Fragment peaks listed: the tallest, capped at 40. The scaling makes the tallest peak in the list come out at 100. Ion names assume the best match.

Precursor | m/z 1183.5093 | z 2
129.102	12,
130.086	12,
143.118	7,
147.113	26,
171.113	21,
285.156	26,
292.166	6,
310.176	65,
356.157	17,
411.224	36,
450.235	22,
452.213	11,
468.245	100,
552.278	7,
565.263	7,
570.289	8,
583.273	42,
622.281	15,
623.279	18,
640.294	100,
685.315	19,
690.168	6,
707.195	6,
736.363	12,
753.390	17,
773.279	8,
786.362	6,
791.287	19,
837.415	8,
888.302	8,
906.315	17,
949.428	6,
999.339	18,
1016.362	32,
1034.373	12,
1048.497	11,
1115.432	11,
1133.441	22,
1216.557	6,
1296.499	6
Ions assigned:
| m/z | ion |
|---|---|
| 147.113 | y1 |
| 310.176 | y2 |
| 411.224 | y3 |
| 468.245 | y4 |
| 583.273 | y5 |
| 791.287 | y7 |
| 906.315 | y8 |
| 1034.373 | y9 |
| 1133.441 | y10 |
| 1296.499 | y11 |
| 171.113 | b2 |
| 285.156 | b3 |
| 753.390 | b8 |
| 129.102 | y1-H2O |
| 130.086 | y1-NH3 |
| 292.166 | y2-H2O |
| 450.235 | y4-H2O |
| 565.263 | y5-H2O |
| 622.281 | y6-H2O |
| 773.279 | y7-H2O |
| 888.302 | y8-H2O |
| 1016.362 | y9-H2O |
| 1115.432 | y10-H2O |
| 452.213 | b5-NH3 |
| 623.279 | b7-NH3 |
| 736.363 | b8-NH3 |
| 837.415 | b9-NH3 |
| 1216.557 | b12-NH3 |
| 143.118 | a2 |
| 356.157 | internal NPSG |
| 570.289 | internal PSGNLT |
Peptide: VANPSGNLTDTYVQDC[Trioxidation]GDGTYK (confidence 90%)
Formula: C97H148N26O41S | Share of listed intensity explained: 78% | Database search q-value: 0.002 | Protein: Filamin-A (Flna, Q8BTM8) | Position in protein: 1297-1318 | Taxon: Mus musculus | Measured neutral mass: 2365.004 Da | Order taken from the database: V1-A2, P4-L8, T9-T11, C16-G17

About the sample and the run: The origin of the sample is Mus musculus. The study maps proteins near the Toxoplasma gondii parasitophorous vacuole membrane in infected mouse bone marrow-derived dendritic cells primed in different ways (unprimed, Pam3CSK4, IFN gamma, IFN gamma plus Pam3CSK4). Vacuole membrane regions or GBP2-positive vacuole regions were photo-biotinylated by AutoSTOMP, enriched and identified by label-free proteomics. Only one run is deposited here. Methanol-fixed infected cells (2 h post-infection) stained for GBP2 and T. gondii; AutoSTOMP 2-photon photo-biotinylation of target regions; urea/SDS lysis, streptavidin bead enrichment, SDS elution, trypsin digestion; label-free LC-MS/MS on Q Exactive HF. Recorded for this sample: strain: T. gondii ME49 expressing GFP and luciferase; material: bone marrow-derived dendritic cells; treatment: Toxoplasma gondii infection; time: 2 h post-infection. Proteolysis: trypsin. The peptide ions were fragmented by HCD; the mass spectrometer was Q Exactive HF.